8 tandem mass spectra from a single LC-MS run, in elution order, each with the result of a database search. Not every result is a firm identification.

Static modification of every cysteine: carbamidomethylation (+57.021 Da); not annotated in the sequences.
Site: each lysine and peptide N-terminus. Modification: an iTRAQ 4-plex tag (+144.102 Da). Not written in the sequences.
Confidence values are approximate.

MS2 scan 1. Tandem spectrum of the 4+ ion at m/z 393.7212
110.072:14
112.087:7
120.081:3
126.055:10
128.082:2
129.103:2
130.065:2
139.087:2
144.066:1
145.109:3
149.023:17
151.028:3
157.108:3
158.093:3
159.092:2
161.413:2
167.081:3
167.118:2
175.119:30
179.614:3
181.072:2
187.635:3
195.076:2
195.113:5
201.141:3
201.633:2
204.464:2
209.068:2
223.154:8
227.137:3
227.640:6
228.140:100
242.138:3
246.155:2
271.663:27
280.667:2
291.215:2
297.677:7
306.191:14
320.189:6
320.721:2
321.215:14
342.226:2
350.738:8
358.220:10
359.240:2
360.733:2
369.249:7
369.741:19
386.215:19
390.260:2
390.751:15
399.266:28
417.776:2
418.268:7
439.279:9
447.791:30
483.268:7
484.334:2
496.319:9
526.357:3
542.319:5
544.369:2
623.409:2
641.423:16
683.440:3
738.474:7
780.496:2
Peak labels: 175.119: y1, 544.369: y3, 641.423: y4, 321.215: y4^2, 738.474: y5, 369.741: y5^2, 418.268: y6^2, 201.633: b2^2, 157.108: y1-H2O, 158.093: y1-NH3, 526.357: y3-H2O, 623.409: y4-H2O, 542.319: b4-H3PO4, 271.663: b4-H3PO4^2, 320.189: b5-H3PO4^2, 112.087: immonium R-NH3, 145.109: intact tag
Peptide: RTAS(+79.97)PPPPPKR (85%); or TAS(+79.97)PPPPPKRR (10%)
The fragments do not clearly separate these candidates.
PTMs: phosphorylation on S4
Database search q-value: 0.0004
Order not fixed by the main ion series: R1-T2, A3-P5, P9-K10

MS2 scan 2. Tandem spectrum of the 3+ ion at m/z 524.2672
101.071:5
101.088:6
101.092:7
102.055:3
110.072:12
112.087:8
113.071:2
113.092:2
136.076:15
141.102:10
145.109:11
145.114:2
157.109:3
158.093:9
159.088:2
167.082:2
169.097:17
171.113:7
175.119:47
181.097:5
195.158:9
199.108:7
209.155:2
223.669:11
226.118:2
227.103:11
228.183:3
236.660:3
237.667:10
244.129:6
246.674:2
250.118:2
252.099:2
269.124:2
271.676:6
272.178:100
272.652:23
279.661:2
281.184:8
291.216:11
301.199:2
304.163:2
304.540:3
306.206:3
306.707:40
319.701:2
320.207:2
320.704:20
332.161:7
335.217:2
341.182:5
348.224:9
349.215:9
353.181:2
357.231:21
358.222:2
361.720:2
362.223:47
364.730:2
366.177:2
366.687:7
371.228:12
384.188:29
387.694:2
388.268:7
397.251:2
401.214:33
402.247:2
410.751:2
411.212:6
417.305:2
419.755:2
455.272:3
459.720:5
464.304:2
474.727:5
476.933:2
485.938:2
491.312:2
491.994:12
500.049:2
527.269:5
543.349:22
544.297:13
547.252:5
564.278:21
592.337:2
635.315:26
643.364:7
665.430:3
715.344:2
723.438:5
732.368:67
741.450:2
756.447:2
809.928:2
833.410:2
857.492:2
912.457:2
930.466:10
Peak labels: 175.119: y1, 304.163: y2, 401.214: y3, 564.278: y4, 635.315: y5, 732.368: y6, 366.687: y6^2, 833.410: y7, 930.466: y8, 417.305: b1, 209.155: b1^2, 237.667: b2^2, 157.109: y1-H2O, 158.093: y1-NH3, 384.188: y3-NH3, 547.252: y4-NH3, 715.344: y6-NH3, 912.457: y8-H2O, 543.349: b3-H3PO4, 272.178: b3-H3PO4^2, 320.704: b4-H3PO4^2, 741.450: b5-H3PO4, 371.228: b5-H3PO4^2, 411.212: b5-H2O^2, 419.755: b6-H3PO4^2, 455.272: b7-H3PO4^2, 141.102: int PA-CO, 169.097: int PA, 171.113: int PT-CO, 181.097: int PT-H2O, 199.108: int PT, 227.103: int PE, 332.161: int PAY, 102.055: immonium E, 112.087: immonium R-NH3, 136.076: immonium Y, 145.109: intact tag, 113.092: immonium R-NH3+i
Peptide: KGS(+79.97)PTPAYPER (99%)
PTMs: phosphorylation on S3
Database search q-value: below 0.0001
Order not fixed by the main ion series: none

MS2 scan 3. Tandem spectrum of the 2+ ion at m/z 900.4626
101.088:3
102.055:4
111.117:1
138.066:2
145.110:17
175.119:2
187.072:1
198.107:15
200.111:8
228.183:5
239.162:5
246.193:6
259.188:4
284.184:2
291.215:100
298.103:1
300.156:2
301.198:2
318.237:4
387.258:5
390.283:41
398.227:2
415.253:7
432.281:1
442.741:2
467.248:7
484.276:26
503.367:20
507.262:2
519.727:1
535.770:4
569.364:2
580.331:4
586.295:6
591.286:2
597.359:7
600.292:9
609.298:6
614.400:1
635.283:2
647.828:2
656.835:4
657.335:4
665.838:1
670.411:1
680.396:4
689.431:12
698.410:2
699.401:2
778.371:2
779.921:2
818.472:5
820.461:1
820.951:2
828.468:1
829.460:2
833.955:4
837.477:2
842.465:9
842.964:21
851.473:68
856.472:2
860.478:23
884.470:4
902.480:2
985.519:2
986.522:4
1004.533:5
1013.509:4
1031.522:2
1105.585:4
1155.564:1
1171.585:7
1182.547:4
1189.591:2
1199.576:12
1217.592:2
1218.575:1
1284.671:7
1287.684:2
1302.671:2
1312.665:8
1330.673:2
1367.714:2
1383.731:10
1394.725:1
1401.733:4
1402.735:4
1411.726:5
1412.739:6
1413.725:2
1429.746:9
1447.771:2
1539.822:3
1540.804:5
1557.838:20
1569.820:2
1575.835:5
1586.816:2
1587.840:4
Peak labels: 291.215: y1, 390.283: y2, 503.367: y3, 689.431: y5, 818.472: y6, 1004.533: y8, 1105.585: y9, 415.253: b2, 614.400: y4-H2O, 986.522: y8-H2O, 1287.684: y11-H3PO4, 1401.733: y12-H3PO4, 398.227: b2-NH3, 484.276: b3-H3PO4, 597.359: b4-H3PO4, 698.410: b5-H3PO4, 778.371: b5-H2O, 884.470: b7-H3PO4, 442.741: b7-H3PO4^2, 1013.509: b8-H3PO4, 507.262: b8-H3PO4^2, 535.770: b9-H3PO4^2, 1199.576: b10-H3PO4, 600.292: b10-H3PO4^2, 1312.665: b11-H3PO4, 656.835: b11-H3PO4^2, 1411.726: b12-H3PO4, 387.258: a2, 851.473: p-H3PO4^2, 187.072: int GE, 300.156: int GEL, 102.055: immonium E, 145.110: intact tag, 657.335: b11-H3PO4^2+i, 1402.735: y12-H3PO4+i, 1412.739: b12-H3PO4+i
Peptide: RNS(+79.97)LTGEEGELVK (99%)
PTMs: phosphorylation on S3
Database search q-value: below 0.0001
Order not fixed by the main ion series: R1-N2, S3-L4, G6-E7, G9-E10

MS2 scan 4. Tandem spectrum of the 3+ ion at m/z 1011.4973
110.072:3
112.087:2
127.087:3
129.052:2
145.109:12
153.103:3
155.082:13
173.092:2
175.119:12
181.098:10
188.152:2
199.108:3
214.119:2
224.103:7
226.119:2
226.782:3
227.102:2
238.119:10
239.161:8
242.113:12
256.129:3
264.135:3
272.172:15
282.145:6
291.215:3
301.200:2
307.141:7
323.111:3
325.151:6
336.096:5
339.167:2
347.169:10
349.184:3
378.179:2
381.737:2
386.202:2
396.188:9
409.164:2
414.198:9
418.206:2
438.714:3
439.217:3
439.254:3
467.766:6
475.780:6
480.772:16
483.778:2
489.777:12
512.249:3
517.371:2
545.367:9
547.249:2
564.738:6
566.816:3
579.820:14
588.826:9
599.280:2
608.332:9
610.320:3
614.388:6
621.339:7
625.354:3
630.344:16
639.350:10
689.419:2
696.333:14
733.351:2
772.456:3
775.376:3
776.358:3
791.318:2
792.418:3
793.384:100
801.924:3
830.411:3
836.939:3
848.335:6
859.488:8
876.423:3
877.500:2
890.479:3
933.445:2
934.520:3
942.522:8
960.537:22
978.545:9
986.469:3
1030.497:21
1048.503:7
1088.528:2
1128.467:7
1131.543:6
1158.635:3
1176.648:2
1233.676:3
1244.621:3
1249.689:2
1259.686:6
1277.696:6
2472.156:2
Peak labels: 175.119: y1, 349.184: y3, 512.249: y4, 599.280: y5, 696.333: y6, 793.384: y7, 1128.467: y10, 564.738: y10^2, 545.367: b3, 689.419: b5, 877.500: b7, 439.254: b7^2, 978.545: b8, 489.777: b8^2, 1176.648: b10, 588.826: b10^2, 1277.696: b11, 639.350: b11^2, 775.376: y7-H2O, 776.358: y7-NH3, 876.423: y8-H3PO4, 438.714: y8-H3PO4^2, 933.445: y9-H3PO4, 1030.497: y10-H3PO4, 1131.543: y11-H3PO4, 1244.621: y12-H3PO4, 614.388: b4-H2O, 772.456: b6-H2O, 859.488: b7-H2O, 960.537: b8-H2O, 480.772: b8-H2O^2, 1158.635: b10-H2O, 579.820: b10-H2O^2, 1259.686: b11-H2O, 630.344: b11-H2O^2, 836.939: b16-H2O^2, 188.152: a1, 517.371: a3, 127.087: int PG-CO, 155.082: int PG, 173.092: int TA, 181.098: int TP-H2O, 199.108: int TP, 224.103: int PGS-H2O, 238.119: int TPG-H2O, 242.113: int PGS, 256.129: int TPG, 264.135: int PPS-H2O, 282.145: int PPS, 336.096: int PGT(+79.97), 414.198: int PGSTA, 112.087: immonium R-NH3, 145.109: intact tag, 439.217: y8-H3PO4^2+i
Peptide: AGKSGTSTPTTPGSTAITPGT(+79.97)PPSYSSR (99%)
PTMs: phosphorylation on T21
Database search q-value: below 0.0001
Order not fixed by the main ion series: A1-K3, S4-G5, T6-S7, P9-T10, P12-T18, P19-T21

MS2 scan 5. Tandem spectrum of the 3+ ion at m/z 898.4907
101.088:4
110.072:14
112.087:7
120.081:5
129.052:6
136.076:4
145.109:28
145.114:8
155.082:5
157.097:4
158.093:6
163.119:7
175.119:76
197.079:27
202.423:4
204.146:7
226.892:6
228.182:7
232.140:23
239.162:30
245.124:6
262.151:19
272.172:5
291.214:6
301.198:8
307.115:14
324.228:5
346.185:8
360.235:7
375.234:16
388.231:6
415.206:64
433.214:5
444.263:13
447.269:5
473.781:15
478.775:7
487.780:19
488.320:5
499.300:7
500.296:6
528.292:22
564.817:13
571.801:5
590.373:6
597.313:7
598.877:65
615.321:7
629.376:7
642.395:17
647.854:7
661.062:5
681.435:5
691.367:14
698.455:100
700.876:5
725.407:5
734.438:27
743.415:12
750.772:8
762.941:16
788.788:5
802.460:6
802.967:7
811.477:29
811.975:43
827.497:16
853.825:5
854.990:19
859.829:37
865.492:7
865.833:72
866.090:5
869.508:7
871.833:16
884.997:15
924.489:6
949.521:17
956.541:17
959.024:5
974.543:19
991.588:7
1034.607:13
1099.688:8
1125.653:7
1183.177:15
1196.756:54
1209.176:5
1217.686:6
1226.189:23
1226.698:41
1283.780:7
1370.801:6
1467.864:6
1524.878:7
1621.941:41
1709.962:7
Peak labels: 175.119: y1, 262.151: y2, 375.234: y3, 488.320: y4, 698.455: y6, 827.497: y7, 1099.688: y8, 1196.756: y9, 598.877: y9^2, 1283.780: y10, 642.395: y10^2, 1370.801: y11, 1467.864: y12, 734.438: y12^2, 1524.878: y13, 762.941: y13^2, 1621.941: y14, 811.477: y14^2, 854.990: y15^2, 1034.607: y17^2, 232.140: b1, 346.185: b2, 158.093: y1-NH3, 245.124: y2-NH3, 681.435: y6-NH3, 590.373: y9-NH3^2, 802.460: y14-H2O^2, 802.967: y14-NH3^2, 1125.653: y19-H3PO4^2, 415.206: b3-H3PO4, 528.292: b4-H3PO4, 615.321: b5-H3PO4, 444.263: b6-H3PO4^2, 974.543: b7-H3PO4, 487.780: b7-H3PO4^2, 564.817: b9-H3PO4^2, 884.997: b14-H3PO4^2, 949.521: b15-H3PO4^2, 204.146: a1, 865.833: p-H3PO4^3, 155.082: int PG, 324.228: int PLL, 360.235: int SK, 447.269: int SKS, 499.300: int PKE, 112.087: immonium R-NH3, 145.109: intact tag, 811.975: y14^2+i
Peptide: SNS(+79.97)ISKSPGPSSPKEPLLLSR (75%); or SNSIS(+79.97)KSPGPSSPKEPLLLSR (20%)
Localization is not certain.

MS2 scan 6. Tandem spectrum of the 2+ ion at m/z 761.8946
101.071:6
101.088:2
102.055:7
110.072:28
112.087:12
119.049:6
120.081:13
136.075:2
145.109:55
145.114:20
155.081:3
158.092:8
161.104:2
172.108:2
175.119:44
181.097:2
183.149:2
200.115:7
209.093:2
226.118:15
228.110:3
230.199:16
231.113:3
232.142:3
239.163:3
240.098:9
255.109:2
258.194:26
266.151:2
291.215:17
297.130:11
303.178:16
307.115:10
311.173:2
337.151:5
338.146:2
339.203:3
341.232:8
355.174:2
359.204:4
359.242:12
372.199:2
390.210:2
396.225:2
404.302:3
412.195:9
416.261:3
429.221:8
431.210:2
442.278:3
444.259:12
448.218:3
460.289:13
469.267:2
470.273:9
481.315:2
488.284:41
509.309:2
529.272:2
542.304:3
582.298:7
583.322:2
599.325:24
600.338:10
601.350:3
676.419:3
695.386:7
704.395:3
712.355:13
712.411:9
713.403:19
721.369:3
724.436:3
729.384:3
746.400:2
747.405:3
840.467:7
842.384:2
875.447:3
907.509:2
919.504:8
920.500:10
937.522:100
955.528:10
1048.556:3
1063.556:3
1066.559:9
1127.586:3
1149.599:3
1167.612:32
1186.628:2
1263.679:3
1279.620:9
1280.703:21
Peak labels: 175.119: y1, 303.178: y2, 258.194: b1, 359.242: b2, 488.284: b3, 713.403: b5, 158.092: y1-NH3, 372.199: y3-H3PO4, 429.221: y4-H3PO4, 542.304: y5-H3PO4, 599.325: y6-H3PO4, 712.411: y7-H3PO4, 840.467: y8-H3PO4, 937.522: y9-H3PO4, 469.267: y9-H3PO4^2, 1066.559: y10-H3PO4, 1167.612: y11-H3PO4, 341.232: b2-H2O, 470.273: b3-H2O, 695.386: b5-H2O, 230.199: a1, 460.289: a3, 226.118: int PQ, 339.203: int PQL, 396.225: int PQLG, 509.309: int PQLGL, 101.071: immonium Q, 102.055: immonium E, 112.087: immonium R-NH3, 145.109: intact tag
Peptide: LTEPQLGLGS(+79.97)QR (99%)
PTMs: phosphorylation on S10
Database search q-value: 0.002
Order not fixed by the main ion series: P4-Q5, L6-S10

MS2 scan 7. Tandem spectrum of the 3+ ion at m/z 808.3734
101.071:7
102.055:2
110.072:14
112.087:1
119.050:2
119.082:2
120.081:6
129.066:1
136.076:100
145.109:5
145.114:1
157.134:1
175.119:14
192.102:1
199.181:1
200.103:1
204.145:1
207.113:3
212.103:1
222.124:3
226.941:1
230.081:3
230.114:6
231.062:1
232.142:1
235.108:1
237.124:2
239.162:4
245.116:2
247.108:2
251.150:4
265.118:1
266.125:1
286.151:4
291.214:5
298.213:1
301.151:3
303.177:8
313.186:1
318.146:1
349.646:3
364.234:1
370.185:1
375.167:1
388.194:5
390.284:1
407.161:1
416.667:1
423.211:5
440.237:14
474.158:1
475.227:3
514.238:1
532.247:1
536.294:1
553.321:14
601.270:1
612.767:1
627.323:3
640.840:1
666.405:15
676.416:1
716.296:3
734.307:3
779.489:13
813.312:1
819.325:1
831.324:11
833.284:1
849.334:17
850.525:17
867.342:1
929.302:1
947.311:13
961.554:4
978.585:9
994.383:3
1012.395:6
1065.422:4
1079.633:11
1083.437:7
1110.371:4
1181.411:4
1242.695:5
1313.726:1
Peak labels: 175.119: y1, 303.177: y2, 440.237: y3, 553.321: y4, 666.405: y5, 779.489: y6, 850.525: y7, 978.585: y8, 1079.633: y9, 1242.695: y10, 1313.726: y11, 232.142: b1, 947.311: b8, 1110.371: b9, 1181.411: b10, 286.151: y2-NH3, 423.211: y3-NH3, 536.294: y4-NH3, 961.554: y8-NH3, 388.194: b3-H3PO4, 475.227: b4-H3PO4, 532.247: b5-H3PO4, 734.307: b7-H3PO4, 849.334: b8-H3PO4, 929.302: b8-H2O, 1012.395: b9-H3PO4, 1083.437: b10-H3PO4, 204.145: a1, 200.103: int QA, 207.113: int YA-CO, 212.103: int TQ-H2O, 230.114: int TQ, 231.062: int DD, 235.108: int YA, 237.124: int YT-CO, 247.108: int YT-H2O, 251.150: int LH, 265.118: int YT, 266.125: int HQ, 298.213: int ALL, 301.151: int TQA, 313.186: int QAL, 364.234: int LLH, 101.071: immonium Q, 110.072: immonium H, 112.087: immonium R-NH3, 136.076: immonium Y, 145.109: intact tag
Peptide: SSS(+79.97)SGSDDYAYTQALLLHQR (35%); or SS(+79.97)SSGSDDYAYTQALLLHQR (35%); or SSSS(+79.97)GSDDYAYTQALLLHQR (15%); or SSSSGS(+79.97)DDYAYTQALLLHQR (10%)
Localization is not certain.

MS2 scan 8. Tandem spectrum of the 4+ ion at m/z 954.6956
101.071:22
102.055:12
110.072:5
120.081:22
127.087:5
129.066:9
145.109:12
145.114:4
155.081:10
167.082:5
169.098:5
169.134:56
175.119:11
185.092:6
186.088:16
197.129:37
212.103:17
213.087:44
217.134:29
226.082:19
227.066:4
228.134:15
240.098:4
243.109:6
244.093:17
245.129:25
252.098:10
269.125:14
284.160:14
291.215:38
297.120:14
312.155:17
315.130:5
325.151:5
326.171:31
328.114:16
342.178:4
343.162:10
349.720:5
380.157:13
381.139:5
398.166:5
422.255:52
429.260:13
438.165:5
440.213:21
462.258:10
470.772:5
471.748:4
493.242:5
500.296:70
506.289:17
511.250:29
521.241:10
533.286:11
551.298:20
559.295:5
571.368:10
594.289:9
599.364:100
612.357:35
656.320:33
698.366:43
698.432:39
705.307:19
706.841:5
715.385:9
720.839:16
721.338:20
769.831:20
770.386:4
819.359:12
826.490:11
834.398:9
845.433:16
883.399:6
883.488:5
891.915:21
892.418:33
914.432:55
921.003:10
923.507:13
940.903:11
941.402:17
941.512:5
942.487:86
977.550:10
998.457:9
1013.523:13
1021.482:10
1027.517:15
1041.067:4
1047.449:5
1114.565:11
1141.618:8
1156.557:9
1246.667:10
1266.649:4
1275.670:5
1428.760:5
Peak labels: 291.215: y1, 422.255: y2, 551.298: y3, 698.366: y4, 845.433: y5, 942.487: y6, 471.748: y6^2, 1013.523: y7, 1114.565: y8, 1021.482: b7, 511.250: b7^2, 705.307: b11^2, 769.831: b12^2, 819.359: b13^2, 883.399: b14^2, 940.903: b15^2, 533.286: y3-H2O, 612.357: b4-H3PO4, 923.507: b7-H3PO4, 462.258: b7-H3PO4^2, 656.320: b11-H3PO4^2, 720.839: b12-H3PO4^2, 834.398: b14-H3PO4^2, 891.915: b15-H3PO4^2, 297.120: int ENA-H2O, 312.155: int PVD, 315.130: int ENA, 326.171: int PVE, 328.114: int DPD, 343.162: int VQD, 440.213: int VQDP, 521.241: int PFFE, 101.071: immonium Q, 102.055: immonium E, 120.081: immonium F, 145.109: intact tag, 721.338: b12-H3PO4^2+i, 892.418: b15-H3PO4^2+i, 941.402: b15^2+i
Peptide: LERS(+79.97)PVDESGDEVQDPDVPVENATAPFFEMK (95%)
PTMs: phosphorylation on S4
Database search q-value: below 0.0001
Order not fixed by the main ion series: L1-D7, E8-D11, P16-A23
Probably co-isolated: VANAVVQNAEQGPNAEQLGQLLKELPEEQQQR (4+, m/z 955.01): 175.119: y1, 429.260: b3, 500.296: b4, 559.295: y4, 599.364: b5, 698.432: b6, 826.490: b7, 914.432: y7, 1027.517: y8, 1156.557: y9, 1428.760: y10

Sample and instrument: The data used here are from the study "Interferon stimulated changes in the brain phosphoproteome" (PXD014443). Sample source (organism): Mus musculus. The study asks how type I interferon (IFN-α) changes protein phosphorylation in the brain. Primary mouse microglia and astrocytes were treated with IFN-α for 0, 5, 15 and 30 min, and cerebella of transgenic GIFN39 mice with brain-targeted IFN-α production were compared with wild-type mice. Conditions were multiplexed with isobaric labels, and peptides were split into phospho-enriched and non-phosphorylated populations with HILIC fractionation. The sample: material: primary astrocytes; extract: singly phosphorylated peptides; fraction: 2. The protease used was trypsin. Spectra from Q Exactive.